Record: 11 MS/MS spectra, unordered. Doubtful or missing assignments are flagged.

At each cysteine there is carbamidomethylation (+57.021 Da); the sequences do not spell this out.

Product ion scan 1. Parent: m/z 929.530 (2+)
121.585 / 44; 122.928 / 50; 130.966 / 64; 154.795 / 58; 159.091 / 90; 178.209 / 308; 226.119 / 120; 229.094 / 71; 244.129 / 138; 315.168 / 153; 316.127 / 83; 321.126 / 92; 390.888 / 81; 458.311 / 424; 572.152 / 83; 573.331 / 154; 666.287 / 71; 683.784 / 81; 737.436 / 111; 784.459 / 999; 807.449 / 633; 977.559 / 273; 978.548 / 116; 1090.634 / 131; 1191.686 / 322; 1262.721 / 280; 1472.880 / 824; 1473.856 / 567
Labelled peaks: y4 at 458.311, y5 +N[+0.9840] at 573.331, y7 +PH at 807.449, y9 +GL at 977.559, y10 +L at 1090.634, y11 +T at 1191.686, y12 +A at 1262.721, y14 +PL at 1472.880, b3 +ATA at 244.129, b4 +A at 315.168, b3-H2O at 226.119
Top hit: ATAAAPLATLGLPHN[+0.9840]AVLR, probability 98%
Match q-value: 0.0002
Neutral mass: 1857.045 Da
Order not fixed by the main ion series: A1-A3, P6-L7, G11-L12, P13-H14, A16-R19

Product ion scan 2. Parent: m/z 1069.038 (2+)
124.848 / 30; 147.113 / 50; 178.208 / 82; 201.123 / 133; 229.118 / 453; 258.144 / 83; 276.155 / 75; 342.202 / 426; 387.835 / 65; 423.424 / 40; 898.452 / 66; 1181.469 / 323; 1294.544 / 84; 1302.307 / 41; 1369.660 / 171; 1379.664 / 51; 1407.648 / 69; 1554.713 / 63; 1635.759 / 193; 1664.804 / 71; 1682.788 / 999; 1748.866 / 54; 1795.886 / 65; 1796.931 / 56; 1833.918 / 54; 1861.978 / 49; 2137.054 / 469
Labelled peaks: y1 +K at 147.113, y2 +E at 276.155, y11 at 1369.660, y14 +PTD at 1682.788, y15 +L at 1795.886, y15++ at 898.452, b2 +DL at 229.118, b3 +I at 342.202, b14 at 1635.759, y2-H2O at 258.144, y14-H2O at 1664.804, a2 at 201.123
Top hit: DLILPTDNPEYLNDLIEK with a sodium ion in place of a proton (+21.982 Da); the site is not settled, probability 40%
Neutral mass: 2136.061 Da

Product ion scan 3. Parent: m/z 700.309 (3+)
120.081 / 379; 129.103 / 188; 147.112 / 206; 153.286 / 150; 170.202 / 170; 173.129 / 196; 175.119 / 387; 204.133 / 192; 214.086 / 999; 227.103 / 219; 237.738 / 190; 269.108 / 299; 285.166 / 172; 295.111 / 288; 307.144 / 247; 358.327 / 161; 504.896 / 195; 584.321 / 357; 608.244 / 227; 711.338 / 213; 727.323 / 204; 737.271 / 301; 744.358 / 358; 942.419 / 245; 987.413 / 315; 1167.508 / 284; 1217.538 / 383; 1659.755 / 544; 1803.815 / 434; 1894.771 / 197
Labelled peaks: y1 +K at 147.112, y2 +C at 307.144, y5 +GDE at 608.244, y6 +E at 737.271, y8 +HI at 987.413, y16 at 1803.815, b2 +FM[+15.9949] at 295.111, y1-H2O at 129.103, imm. F at 120.081
Top hit: FM[+15.9949]TSELGVTEHIEGDECK selected as M+1, probability 90%
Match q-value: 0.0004
Neutral mass: 2097.905 Da (M+1 peak)
Order not fixed by the main ion series: F1-M2, T3-E10, H11-I12, G14-E16

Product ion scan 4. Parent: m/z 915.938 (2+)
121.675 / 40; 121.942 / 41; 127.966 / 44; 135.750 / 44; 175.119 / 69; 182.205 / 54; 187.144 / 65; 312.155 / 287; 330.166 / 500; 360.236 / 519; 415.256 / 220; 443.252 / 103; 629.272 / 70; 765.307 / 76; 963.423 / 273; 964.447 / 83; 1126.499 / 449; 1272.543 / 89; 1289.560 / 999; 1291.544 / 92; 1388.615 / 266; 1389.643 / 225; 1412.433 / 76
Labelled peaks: y1 +R at 175.119, y3 +GK at 360.236, y9 at 963.423, y10 +Y at 1126.499, y11 +Y at 1289.560, y12 +V at 1388.615, b3 +LTD at 330.166, b4 +I at 443.252, y11-NH3 at 1272.543, b3-H2O at 312.155, a2 at 187.144, a4 at 415.256
Top hit: LTDIVYYGNEGMN[+0.9840]GKR, probability 90%
Neutral mass: 1829.861 Da
Order not fixed by the main ion series: L1-D3, G8-N13, G14-K15

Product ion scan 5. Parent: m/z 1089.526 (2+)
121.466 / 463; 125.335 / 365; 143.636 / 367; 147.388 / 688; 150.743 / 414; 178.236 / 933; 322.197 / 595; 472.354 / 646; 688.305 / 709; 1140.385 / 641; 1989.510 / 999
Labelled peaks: y4 at 472.354, b6 at 688.305
Top hit: LPNM[+15.9949]TDQGDSQSNSDVIVIK selected as M+1, probability 40%
Neutral mass: 2177.037 Da (M+1 peak)

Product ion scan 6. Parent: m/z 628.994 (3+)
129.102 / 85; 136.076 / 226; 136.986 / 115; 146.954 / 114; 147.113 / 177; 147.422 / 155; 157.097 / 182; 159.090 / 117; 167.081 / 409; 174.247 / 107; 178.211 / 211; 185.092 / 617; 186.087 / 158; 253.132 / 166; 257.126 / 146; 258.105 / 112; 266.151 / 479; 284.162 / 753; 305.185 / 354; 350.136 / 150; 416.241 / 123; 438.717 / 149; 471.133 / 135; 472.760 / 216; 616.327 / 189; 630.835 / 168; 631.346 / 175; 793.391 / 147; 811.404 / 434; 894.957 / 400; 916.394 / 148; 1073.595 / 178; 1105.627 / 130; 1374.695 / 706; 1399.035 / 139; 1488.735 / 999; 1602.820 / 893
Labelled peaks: y1 +K at 147.113, y3 +GT at 305.185, y6 +PVD at 616.327, y9++ +ATR at 472.760, y13 at 1374.695, y14 +N at 1488.735, b2 +PS at 185.092, b3 +V at 284.162, y1-H2O at 129.102, b2-H2O at 167.081, b3-H2O at 266.151, a2 at 157.097
Top hit: PSVINN[+0.9840]SIDATRPVDGTK, probability 25%; or PSVIN[+0.9840]NSIDATRPVDGTK, probability 15%
The fragments leave the site open.
Neutral mass: 1883.960 Da

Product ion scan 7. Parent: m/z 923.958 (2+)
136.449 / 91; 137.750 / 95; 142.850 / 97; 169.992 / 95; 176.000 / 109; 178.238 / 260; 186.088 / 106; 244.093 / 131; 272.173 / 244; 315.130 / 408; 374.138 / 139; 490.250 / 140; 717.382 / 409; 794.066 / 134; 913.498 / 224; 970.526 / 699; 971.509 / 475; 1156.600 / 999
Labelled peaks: y4 at 490.250, y7 +GGL at 717.382, y9 +PV at 913.498, y10 +G at 970.526, y11 +W at 1156.600, b2 +AN at 186.088, b3 +E at 315.130, NE internal at 244.093
Top hit: ANEFDIWGPVGGLEDVK selected as M+1, probability 90%
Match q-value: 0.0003
Neutral mass: 1845.901 Da (M+1 peak)
Order not fixed by the main ion series: A1-N2, F4-I6, P9-V10, G11-L13, E14-K17

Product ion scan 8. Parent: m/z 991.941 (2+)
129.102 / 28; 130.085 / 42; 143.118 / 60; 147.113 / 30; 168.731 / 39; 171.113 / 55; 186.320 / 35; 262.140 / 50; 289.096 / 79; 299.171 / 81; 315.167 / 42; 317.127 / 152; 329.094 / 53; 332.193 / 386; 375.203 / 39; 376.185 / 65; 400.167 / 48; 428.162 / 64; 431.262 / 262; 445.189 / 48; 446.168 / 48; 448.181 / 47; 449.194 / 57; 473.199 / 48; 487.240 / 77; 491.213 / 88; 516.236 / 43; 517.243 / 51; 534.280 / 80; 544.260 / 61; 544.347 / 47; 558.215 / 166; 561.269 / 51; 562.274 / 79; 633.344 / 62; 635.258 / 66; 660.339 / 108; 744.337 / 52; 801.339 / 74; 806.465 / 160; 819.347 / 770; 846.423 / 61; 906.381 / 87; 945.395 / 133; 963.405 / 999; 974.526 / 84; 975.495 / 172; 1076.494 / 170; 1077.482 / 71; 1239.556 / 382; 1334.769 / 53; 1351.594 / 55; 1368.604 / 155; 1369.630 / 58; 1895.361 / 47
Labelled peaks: y1 +K at 147.113, y2 +D at 262.140, y3 +N at 376.185, y4 +N[+0.9840] at 491.213, y6 +GS at 635.258, y8 +PS at 819.347, y9 +S at 906.381, y10 +G at 963.405, y11 +I at 1076.494, y12 +Y at 1239.556, y13 +E at 1368.604, b2 +AV at 171.113, b3 +Q at 299.171, b7 at 744.337, y1-H2O at 129.102, y1-NH3 at 130.085, y4-H2O at 473.199, y8-H2O at 801.339, y9-NH3++ at 445.189, y10-H2O at 945.395, a2 at 143.118, QC internal at 289.096, CGV internal at 317.127, CGVE internal at 446.168, PSGSN[+0.9840]N internal at 558.215
Top hit: AVQCGVEYIGSPSGSN[+0.9840]NDK, probability 90%; or AVQCGVEYIGSPSGSNN[+0.9840]DK, probability 10%
The fragments leave the site open.
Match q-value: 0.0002
Neutral mass: 1981.867 Da
Order not fixed by the main ion series: A1-V2, C4-V6, P12-S13, G14-S15

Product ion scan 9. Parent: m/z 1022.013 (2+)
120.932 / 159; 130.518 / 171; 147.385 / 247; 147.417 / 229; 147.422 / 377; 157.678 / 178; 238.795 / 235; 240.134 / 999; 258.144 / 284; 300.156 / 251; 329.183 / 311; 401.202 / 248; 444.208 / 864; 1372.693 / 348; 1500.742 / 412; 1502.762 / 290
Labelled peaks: y11 at 1372.693, y13 +GA at 1500.742, b2 +[+43.0058]-TL at 258.144, b3 +A at 329.183, b4 +D at 444.208, b2-H2O at 240.134, LAD internal at 300.156
Top hit: [+43.0058]-TLADVGATYYQGYHTVLK, probability 40%
Neutral mass: 2042.011 Da

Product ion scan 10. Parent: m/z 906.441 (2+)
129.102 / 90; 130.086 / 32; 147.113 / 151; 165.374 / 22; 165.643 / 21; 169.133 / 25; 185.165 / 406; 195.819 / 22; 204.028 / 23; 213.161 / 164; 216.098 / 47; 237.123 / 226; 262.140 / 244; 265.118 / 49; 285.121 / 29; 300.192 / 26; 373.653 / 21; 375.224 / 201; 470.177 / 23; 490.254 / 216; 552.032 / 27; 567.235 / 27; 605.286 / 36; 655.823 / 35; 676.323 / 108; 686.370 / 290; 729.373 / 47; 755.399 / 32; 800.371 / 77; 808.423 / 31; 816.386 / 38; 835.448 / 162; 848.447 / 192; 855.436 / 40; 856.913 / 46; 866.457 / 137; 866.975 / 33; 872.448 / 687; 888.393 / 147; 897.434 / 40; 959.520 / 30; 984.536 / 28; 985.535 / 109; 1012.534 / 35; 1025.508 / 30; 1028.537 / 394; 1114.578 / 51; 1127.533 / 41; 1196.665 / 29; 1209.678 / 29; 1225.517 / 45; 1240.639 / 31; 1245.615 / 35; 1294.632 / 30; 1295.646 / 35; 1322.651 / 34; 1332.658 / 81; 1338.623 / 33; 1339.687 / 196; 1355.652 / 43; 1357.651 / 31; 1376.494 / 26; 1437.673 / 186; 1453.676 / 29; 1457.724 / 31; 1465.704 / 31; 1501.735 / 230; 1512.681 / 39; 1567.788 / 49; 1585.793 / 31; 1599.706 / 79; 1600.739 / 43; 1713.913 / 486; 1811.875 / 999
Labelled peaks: y1 +K at 147.113, y2 +D at 262.140, y3 +L at 375.224, y4 +D at 490.254, y6 +PV at 686.370, y11++ at 655.823, y13 +SD at 1512.681, y14 +S at 1599.706, y14++ at 800.371, y15++ +I at 856.913, b2 +VI at 213.161, b3 +S at 300.192, b9 at 959.520, b12 +S[+79.9663]PV at 1322.651, b13 +D at 1437.673, y1-H2O at 129.102, y1-NH3 at 130.086, y7-H3PO4 at 755.399, y9-H3PO4 at 1012.534, y14-H3PO4 at 1501.735, b10-H3PO4 at 1028.537, b13-H3PO4 at 1339.687, b15-H3PO4 at 1567.788, a2 at 185.165, p-H2O++ at 897.434, p at 1811.875
Top hit: VISSDSIRTS[+79.9663]PVDLDK, probability 99%
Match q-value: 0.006
Neutral mass: 1810.867 Da
Order not fixed by the main ion series: S4-D5, S6-T9, P11-V12

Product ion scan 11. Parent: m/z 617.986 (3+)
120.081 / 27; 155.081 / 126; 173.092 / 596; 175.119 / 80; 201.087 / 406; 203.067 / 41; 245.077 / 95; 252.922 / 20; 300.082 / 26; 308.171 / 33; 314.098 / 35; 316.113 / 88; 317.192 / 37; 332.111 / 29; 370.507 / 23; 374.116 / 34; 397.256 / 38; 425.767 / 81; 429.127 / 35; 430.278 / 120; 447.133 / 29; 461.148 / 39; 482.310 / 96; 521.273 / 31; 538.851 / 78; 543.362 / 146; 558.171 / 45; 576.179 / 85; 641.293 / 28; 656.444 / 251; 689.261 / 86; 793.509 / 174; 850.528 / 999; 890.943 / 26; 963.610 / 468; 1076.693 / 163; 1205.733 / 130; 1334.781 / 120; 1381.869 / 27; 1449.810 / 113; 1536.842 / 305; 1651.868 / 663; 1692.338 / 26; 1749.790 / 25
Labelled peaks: y1 +R at 175.119, y3 +AA at 317.192, y4 +I at 430.278, y5 +L at 543.362, y6 +L at 656.444, y7 +H at 793.509, y7++ at 397.256, y8 +G at 850.528, y8++ at 425.767, y9 +L at 963.610, y9++ at 482.310, y10 +L at 1076.693, y10++ at 538.851, y11 +Q[+0.9840] at 1205.733, y12 +E at 1334.781, y13 +D at 1449.810, y14 +S at 1536.842, y15 +D at 1651.868, b2 +AE at 201.087, b3 +D at 316.113, a2 at 173.092, DS internal at 203.067, ED internal at 245.077, LGH internal at 308.171, EDS-H2O internal at 314.098, EDS internal at 332.111, EDSD internal at 447.133, SDEQ[+0.9840] internal at 461.148
Top hit: AEDSDEQ[+0.9840]LLGHLLIAAR, probability 99%
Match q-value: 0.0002
Neutral mass: 1850.936 Da
Order not fixed by the main ion series: A1-E2

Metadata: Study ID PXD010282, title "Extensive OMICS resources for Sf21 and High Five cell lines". Species listed for the study: Spodoptera frugiperda and Trichoplusia ni. Cleavage enzyme: trypsin. Charge deconvolution was applied to those fragments whose charge was readable.